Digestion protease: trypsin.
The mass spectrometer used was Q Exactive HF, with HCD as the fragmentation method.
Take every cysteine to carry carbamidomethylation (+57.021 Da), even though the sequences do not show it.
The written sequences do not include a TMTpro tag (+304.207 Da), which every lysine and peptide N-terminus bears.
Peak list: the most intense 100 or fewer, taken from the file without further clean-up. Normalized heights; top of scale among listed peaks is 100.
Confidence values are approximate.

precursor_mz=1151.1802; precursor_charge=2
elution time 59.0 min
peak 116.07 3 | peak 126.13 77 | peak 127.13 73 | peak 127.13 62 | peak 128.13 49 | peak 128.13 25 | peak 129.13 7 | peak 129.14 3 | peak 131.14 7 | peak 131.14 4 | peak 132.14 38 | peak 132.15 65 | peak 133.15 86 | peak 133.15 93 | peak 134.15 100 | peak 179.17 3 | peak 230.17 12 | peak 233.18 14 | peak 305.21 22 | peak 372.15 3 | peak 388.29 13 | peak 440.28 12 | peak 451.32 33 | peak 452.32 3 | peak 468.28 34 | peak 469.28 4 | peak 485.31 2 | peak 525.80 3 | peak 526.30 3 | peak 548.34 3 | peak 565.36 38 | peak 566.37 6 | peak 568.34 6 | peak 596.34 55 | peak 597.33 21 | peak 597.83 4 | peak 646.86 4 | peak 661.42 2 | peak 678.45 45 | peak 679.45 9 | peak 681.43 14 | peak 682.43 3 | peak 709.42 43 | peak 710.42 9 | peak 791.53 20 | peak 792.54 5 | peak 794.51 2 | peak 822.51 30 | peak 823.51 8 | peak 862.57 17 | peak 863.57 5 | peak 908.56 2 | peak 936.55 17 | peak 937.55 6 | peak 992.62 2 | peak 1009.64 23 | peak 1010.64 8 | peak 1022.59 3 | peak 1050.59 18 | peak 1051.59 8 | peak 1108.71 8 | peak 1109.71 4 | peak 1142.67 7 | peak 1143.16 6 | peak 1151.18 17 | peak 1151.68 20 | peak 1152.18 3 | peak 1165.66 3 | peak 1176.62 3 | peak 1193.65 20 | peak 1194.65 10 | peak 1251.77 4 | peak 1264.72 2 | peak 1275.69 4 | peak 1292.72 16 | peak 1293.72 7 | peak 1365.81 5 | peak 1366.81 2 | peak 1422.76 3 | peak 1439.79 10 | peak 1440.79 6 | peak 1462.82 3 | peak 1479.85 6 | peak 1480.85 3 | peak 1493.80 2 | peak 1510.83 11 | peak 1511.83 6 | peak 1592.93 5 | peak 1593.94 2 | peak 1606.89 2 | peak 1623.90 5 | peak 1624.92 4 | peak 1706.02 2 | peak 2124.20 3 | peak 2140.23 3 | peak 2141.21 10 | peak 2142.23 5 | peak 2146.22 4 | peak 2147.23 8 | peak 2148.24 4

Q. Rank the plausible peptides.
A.
1. YQILNNE(+14.02)VFAILNK | high

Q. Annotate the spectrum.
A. 451.32 y1 | 565.36 y2 | 678.45 y3 | 791.53 y4 | 862.57 y5 | 1009.64 y6 | 1108.71 y7 | 1251.77 y8 | 1365.81 y9 | 1479.85 y10 | 1592.93 y11 | 1706.02 y12 | 468.28 b1 | 596.34 b2 | 709.42 b3 | 822.51 b4 | 936.55 b5 | 1050.59 b6 | 1193.65 b7 | 1292.72 b8 | 1439.79 b9 | 1510.83 b10 | 1623.90 b11 | 548.34 y2-NH3 | 661.42 y3-NH3 | 992.62 y6-NH3 | 1462.82 y10-NH3 | 1176.62 b7-NH3 | 1275.69 b8-NH3 | 1422.76 b9-NH3 | 1493.80 b10-NH3 | 1606.89 b11-NH3 | 440.28 a1 | 568.34 a2 | 681.43 a3 | 794.51 a4 | 908.56 a5 | 1022.59 a6 | 1165.66 a7 | 1264.72 a8 | 1142.67 prec-NH3^2 | 1151.18 prec^2 | 372.15 internal NNE(+14.02) | 469.28 internal QILN | 305.21 cleaved tag | 126.13 reporter ion | 127.13 reporter ion | 127.13 reporter ion | 128.13 reporter ion | 128.13 reporter ion | 129.13 reporter ion | 129.14 reporter ion | 131.14 reporter ion | 131.14 reporter ion | 132.14 reporter ion | 132.15 reporter ion | 133.15 reporter ion | 133.15 reporter ion | 134.15 reporter ion | 452.32 y1 M+1 | 566.37 y2 M+1 | 679.45 y3 M+1 | 682.43 a3 M+1 | 710.42 b3 M+1 | 792.54 y4 M+1 | 823.51 b4 M+1 | 863.57 y5 M+1 | 937.55 b5 M+1 | 1010.64 y6 M+1 | 1051.59 b6 M+1 | 1109.71 y7 M+1 | 1143.16 prec-NH3^2 M+1 | 1151.68 prec^2 M+1 | 1152.18 prec^2 M+2 | 1194.65 b7 M+1 | 1293.72 b8 M+1 | 1366.81 y9 M+1 | 1440.79 b9 M+1 | 1480.85 y10 M+1 | 1511.83 b10 M+1 | 1593.94 y11 M+1 | 1624.92 b11 M+1

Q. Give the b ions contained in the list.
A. b1, b2, b3, b4, b5, b6, b7, b8, b9, b10 and b11.